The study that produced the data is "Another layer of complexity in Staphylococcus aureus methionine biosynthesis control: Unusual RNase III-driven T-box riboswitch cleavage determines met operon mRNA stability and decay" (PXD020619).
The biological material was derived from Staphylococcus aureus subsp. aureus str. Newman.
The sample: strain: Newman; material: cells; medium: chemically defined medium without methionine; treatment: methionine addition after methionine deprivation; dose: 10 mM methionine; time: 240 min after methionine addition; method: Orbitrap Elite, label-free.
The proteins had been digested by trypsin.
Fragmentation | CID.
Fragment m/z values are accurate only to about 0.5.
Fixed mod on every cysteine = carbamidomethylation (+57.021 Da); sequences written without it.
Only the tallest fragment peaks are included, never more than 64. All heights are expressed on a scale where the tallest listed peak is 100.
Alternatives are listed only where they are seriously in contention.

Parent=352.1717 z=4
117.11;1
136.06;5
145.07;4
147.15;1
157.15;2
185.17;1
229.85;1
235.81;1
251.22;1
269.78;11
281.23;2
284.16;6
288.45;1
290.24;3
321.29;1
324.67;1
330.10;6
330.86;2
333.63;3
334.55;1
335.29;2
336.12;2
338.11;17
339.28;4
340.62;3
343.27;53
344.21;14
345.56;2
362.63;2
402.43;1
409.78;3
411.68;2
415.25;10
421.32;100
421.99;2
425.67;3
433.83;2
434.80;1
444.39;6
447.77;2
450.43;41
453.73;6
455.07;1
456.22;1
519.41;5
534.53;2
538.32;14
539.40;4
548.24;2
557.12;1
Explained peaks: 136.06 Imm-Y, 145.07 b2, 269.78 y4^2+, 421.32 y11^3+, 450.43 y12^3+, 534.53 y9^2+, 538.32 y4, 539.40 y4 iso1
Peptide: GSGHGTAHYPFFK
Confidence in the match: 99%
Modifications: none
Calculated monoisotopic mass: 1404.6575 Da
Backbone bonds with an ion: 4 of 12
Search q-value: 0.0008
Taxon: Staphylococcus aureus
Precursor neutral mass: 1404.658 Da
Order not fixed by the main ion series: G3-H4, G5-Y9, P10-K13